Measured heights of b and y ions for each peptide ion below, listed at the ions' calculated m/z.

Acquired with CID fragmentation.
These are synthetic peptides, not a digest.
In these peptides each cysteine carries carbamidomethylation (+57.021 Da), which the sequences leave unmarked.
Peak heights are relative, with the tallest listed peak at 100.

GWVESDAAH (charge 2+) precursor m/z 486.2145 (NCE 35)
[156.077,9%] y1
[207.093,1%] y4²⁺
[227.114,4%] y2
[244.108,78%] b2
[250.609,1%] y5²⁺
[298.151,14%] y3
[315.130,1%] y6²⁺
[343.176,41%] b3
[364.664,14%] y7²⁺
[413.178,11%] y4
[457.704,3%] y8²⁺
[472.219,24%] b4
[500.210,26%] y5
[559.251,6%] b5
[629.253,91%] y6
[674.278,2%] b6
[728.321,100%] y7
[745.315,1%] b7
[816.352,5%] b8

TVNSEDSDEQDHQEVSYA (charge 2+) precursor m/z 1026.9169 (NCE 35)
[315.166,1%] b3
[340.150,9%] y3
[402.198,2%] b4
[439.219,6%] y4
[531.241,4%] b5
[568.261,3%] y5
[603.257,1%] y10²⁺
[646.268,9%] b6
[679.261,1%] b12²⁺
[696.320,4%] y6
[704.287,1%] y12²⁺
[733.300,7%] b7
[743.290,4%] b13²⁺
[761.800,1%] y13²⁺
[807.811,29%] b14²⁺
[826.321,5%] y14²⁺
[833.379,18%] y7
[848.327,100%] b8
[857.345,93%] b15²⁺
[869.837,6%] y15²⁺
[900.861,79%] b16²⁺
[926.859,69%] y16²⁺
[948.406,13%] y8
[976.393,2%] y17²⁺
[977.369,10%] b9
[1076.464,11%] y9
[1105.428,7%] b10
[1205.507,15%] y10
[1220.455,7%] b11
[1320.534,11%] y11
[1357.514,7%] b12
[1407.566,22%] y12
[1485.572,10%] b13
[1522.593,25%] y13
[1614.615,36%] b14
[1651.635,5%] y14
[1713.683,67%] b15
[1738.667,7%] y15
[1800.715,6%] b16
[1852.710,3%] y16

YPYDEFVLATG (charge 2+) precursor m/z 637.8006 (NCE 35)
[248.124,15%] y3
[261.123,11%] b2
[361.208,19%] y4
[424.187,8%] b3
[460.277,10%] y5
[539.214,26%] b4
[607.345,36%] y6
[668.256,10%] b5
[736.388,6%] y7
[815.325,12%] b6
[851.415,4%] y8
[914.393,46%] b7
[1014.478,16%] y9
[1027.477,55%] b8
[1098.514,100%] b9

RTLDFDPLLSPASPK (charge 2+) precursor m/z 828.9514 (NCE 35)
[244.166,3%] y2
[258.156,1%] b2
[331.198,4%] y3
[371.240,1%] b3
[402.235,1%] y4
[423.211,1%] b7²⁺
[455.274,1%] y9²⁺
[479.753,1%] b8²⁺
[486.267,28%] b4
[499.287,14%] y5
[536.295,1%] b9²⁺
[579.811,1%] b10²⁺
[586.320,11%] y6
[586.322,11%] y11²⁺
[633.336,2%] b5
[643.835,1%] y12²⁺
[663.856,1%] b12²⁺
[699.404,3%] y7
[700.377,1%] y13²⁺
[707.372,1%] b13²⁺
[748.362,100%] b6
[750.901,1%] y14²⁺
[812.488,1%] y8
[845.415,1%] b7
[909.540,82%] y9
[958.499,6%] b8
[1024.567,2%] y10
[1071.583,18%] b9
[1158.615,19%] b10
[1171.636,24%] y11
[1255.668,1%] b11
[1286.663,1%] y12
[1326.705,5%] b12
[1399.747,1%] y13
[1413.737,16%] b13
[1500.794,1%] y14
[1510.790,1%] b14

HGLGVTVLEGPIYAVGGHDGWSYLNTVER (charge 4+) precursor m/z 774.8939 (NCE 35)
[283.158,1%] b6²⁺
[304.162,9%] y2
[309.664,1%] y5²⁺
[332.692,5%] b7²⁺
[365.193,1%] b4
[366.206,6%] y6²⁺
[389.235,12%] b8²⁺
[403.230,11%] y3
[447.738,14%] y7²⁺
[453.756,24%] b9²⁺
[464.262,9%] b5
[482.267,35%] b10²⁺
[491.254,8%] y8²⁺
[504.278,11%] y4
[530.793,12%] b11²⁺
[530.915,12%] y14³⁺
[565.309,8%] b6
[586.649,3%] b18³⁺
[587.335,8%] b12²⁺
[587.617,8%] y16³⁺
[618.321,100%] y5
[664.378,60%] b7
[668.867,24%] b13²⁺
[679.666,5%] y18³⁺
[704.385,39%] b14²⁺
[706.025,27%] b21³⁺
[712.017,18%] y19³⁺
[731.024,12%] y20³⁺
[731.405,71%] y6
[735.036,28%] b22³⁺
[738.847,8%] y12²⁺
[767.358,11%] y13²⁺
[782.430,4%] b16²⁺
[795.868,28%] y14²⁺
[810.941,4%] b17²⁺
[811.733,26%] y22³⁺
[844.755,2%] y23³⁺
[845.403,19%] y15²⁺
[878.438,8%] y24³⁺
[879.470,14%] b18²⁺
[880.921,42%] y16²⁺
[894.468,28%] y7
[906.504,20%] b9
[911.461,2%] y25³⁺
[930.468,6%] y26³⁺
[931.805,9%] b27³⁺
[962.453,20%] y17²⁺
[963.526,46%] b10
[965.495,28%] b20²⁺
[968.163,2%] y27³⁺
[974.819,8%] b28³⁺
[981.500,30%] y8
[1018.995,10%] y18²⁺
[1096.032,78%] y20²⁺
[1167.579,1%] y9
[1173.663,6%] b12
[1183.582,61%] b23²⁺
[1224.601,1%] y10
[1240.124,11%] b24²⁺
[1339.628,1%] y11
[1347.669,1%] b26²⁺
[1407.763,1%] b14
[1506.832,1%] b15

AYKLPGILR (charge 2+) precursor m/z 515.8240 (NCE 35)
[175.119,2%] y1
[235.108,2%] b2
[278.184,1%] y5²⁺
[287.173,1%] b5²⁺
[288.203,2%] y2
[334.726,1%] y6²⁺
[363.203,10%] b3
[372.226,1%] b7²⁺
[398.774,30%] y7²⁺
[401.287,1%] y3
[458.309,19%] y4
[476.287,46%] b4
[480.305,6%] y8²⁺
[555.361,100%] y5
[573.340,1%] b5
[630.361,1%] b6
[668.445,37%] y6
[743.445,1%] b7
[796.540,9%] y7
[856.529,1%] b8
[959.604,1%] y8

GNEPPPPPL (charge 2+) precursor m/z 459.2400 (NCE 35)
[132.102,1%] y1
[172.072,11%] b2
[229.155,16%] y2
[301.114,49%] b3
[326.207,69%] y3
[398.167,32%] b4
[423.260,43%] y4
[495.220,27%] b5
[520.313,40%] y5
[592.273,67%] b6
[617.366,100%] y6
[689.325,16%] b7
[746.408,8%] y7
[786.378,3%] b8